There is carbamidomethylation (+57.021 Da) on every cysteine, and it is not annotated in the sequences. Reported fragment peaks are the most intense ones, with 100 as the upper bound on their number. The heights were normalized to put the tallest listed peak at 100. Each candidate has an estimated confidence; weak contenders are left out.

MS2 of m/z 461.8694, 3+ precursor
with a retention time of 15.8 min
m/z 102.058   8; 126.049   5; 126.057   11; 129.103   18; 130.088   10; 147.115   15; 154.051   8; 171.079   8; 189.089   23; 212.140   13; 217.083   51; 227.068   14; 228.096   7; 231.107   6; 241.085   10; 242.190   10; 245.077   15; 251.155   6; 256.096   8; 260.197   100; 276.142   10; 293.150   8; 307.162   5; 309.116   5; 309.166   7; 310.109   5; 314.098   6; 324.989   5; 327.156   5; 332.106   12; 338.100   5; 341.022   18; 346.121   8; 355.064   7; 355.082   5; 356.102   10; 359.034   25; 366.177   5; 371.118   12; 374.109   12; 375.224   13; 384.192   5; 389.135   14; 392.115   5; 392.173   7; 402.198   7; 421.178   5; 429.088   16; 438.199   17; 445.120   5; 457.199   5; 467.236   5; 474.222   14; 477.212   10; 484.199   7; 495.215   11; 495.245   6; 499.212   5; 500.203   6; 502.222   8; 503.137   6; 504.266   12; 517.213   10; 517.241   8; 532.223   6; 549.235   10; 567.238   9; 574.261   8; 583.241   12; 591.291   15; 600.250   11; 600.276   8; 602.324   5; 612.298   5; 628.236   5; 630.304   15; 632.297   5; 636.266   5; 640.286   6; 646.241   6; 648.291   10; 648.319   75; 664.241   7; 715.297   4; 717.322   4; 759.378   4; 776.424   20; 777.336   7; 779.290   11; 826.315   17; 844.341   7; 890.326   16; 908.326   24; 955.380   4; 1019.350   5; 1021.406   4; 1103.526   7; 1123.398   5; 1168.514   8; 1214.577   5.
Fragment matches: 147.115 (y1); 260.197 (y2); 375.224 (y3); 504.266 (y4); 591.291 (y5); 648.319 (y6); 776.424 (y7); 217.083 (b2); 346.121 (b3); 129.103 (y1-H2O); 130.088 (y1-NH3); 574.261 (y5-NH3); 630.304 (y6-H2O); 759.378 (y7-NH3); 1103.526 (y10-CH4SO); 189.089 (a2); 314.098 (int(SED-H2O)); 332.106 (int(SED)); 392.115 (int(EDM[+15.9949])); 402.198 (int(KGSE))
Likeliest peptide: SEEDM[+15.9949]KGSEDLK
Confidence: confident
Modified residues: oxidation on M5; Cleavages seen: 9 of 11; Precursor neutral mass: 1382.586 Da; Residues the ladder does not order: S1-E2, D4-M5

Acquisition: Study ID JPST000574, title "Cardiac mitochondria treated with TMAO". Taxon: Mus musculus. Cardiac mitochondrial fractions; SDS-PAGE lanes cut into 7 sections, in-gel trypsin digestion; nano-LC (ChromeXP C18 chip, trap and elute, 40 min gradient) coupled to TripleTOF 5600+ via nano-ESI, duplicate injections. Sample details: run type: fraction series; material: cardiac mitochondria; extract: SDS-PAGE in-gel tryptic digest. For digestion, trypsin was used. Run on TripleTOF 5600.